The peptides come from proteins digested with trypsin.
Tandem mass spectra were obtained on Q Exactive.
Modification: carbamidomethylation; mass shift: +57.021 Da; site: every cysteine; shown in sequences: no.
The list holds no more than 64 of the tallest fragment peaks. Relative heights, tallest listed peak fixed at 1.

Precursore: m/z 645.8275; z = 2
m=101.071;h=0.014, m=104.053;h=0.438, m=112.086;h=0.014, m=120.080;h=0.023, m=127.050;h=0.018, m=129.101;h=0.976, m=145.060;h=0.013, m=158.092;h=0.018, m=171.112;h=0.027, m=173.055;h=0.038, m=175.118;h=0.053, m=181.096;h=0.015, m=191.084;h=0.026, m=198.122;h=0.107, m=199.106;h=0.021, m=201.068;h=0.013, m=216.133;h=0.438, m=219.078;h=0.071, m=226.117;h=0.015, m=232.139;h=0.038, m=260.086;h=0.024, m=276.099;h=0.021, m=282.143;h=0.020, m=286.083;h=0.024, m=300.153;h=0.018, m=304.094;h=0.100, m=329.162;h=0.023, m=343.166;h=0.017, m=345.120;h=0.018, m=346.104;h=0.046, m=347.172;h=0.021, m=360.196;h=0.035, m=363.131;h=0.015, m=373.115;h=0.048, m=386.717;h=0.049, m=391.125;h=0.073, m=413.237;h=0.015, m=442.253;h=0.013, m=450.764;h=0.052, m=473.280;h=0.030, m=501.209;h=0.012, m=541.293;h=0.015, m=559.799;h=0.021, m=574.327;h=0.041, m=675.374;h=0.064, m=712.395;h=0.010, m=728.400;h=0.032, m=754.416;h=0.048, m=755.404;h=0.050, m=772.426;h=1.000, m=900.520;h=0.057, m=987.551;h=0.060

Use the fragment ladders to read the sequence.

Taking the precursor at m/z 645.8275 with its charge of 2+, we get a neutral mass of 1289.640 Da.

Starting from water plus a proton (19.018), the y series reads from the C-terminus:
y1 175.118: +156.100 = R
y2 232.139: +57.021 = G
y3 360.196: +128.057 = Q
y4 473.280: +113.084 = L/I
y5 574.327: +101.047 = T
y6 675.374: +101.047 = T
y7 772.426: +97.052 = P
y8 900.520: +128.094 = K
y9 987.551: +87.031 = S
Last y ion to MH+: 303.10 = an unassigned stretch

b series | from N-terminus | start H+ (1.007):
b2 173.055: +172.048 = a gap that may be D + G (this step gives no order)
b3 304.094: +131.039 = M
b4 391.125: +87.031 = S

Putting the steps together: [172.048 Da]MSKPTTLQGR. This is not a full sequence. Each L may be isoleucine.

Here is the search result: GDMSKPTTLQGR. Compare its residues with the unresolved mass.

172.048: GD, 172.048 by calculation
Total: 1289.640 Da calculated, 1289.640 Da from the precursor.

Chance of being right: 0.99
Annotation: 772.426 = y7; 216.133 = int(SK); 104.053 = M immonium; 198.122 = int(SK-H2O); 304.094 = b3; 391.125 = b4; 219.078 = int(MS); 675.374 = y6; 987.551 = y9; 900.520 = y8; 175.118 = y1; 450.764 = y8^2+; 755.404 = y7-NH3; 386.717 = y7^2+; 373.115 = b4-H2O; 754.416 = y7-H2O; 574.327 = y5; 232.139 = y2; 173.055 = b2; 360.196 = y3; 473.280 = y4; 171.112 = int(PT-CO); 191.084 = int(MS-CO); 286.083 = b3-H2O; 329.162 = int(MSK-H2O); 199.106 = int(PT); 347.172 = int(MSK); 559.799 = y10^2+; 276.099 = a3; 282.143 = int(PTT-H2O); 300.153 = int(PTT); 158.092 = y1-NH3; 541.293 = int(PTTLQ); 181.096 = int(PT-H2O); 363.131 = a4; 413.237 = int(PTTL); 101.071 = Q immonium; 112.086 = R-NH3 immonium; 201.068 = int(MS-H2O); 145.060 = a2; 442.253 = y8-NH3^2+; 501.209 = b5-H2O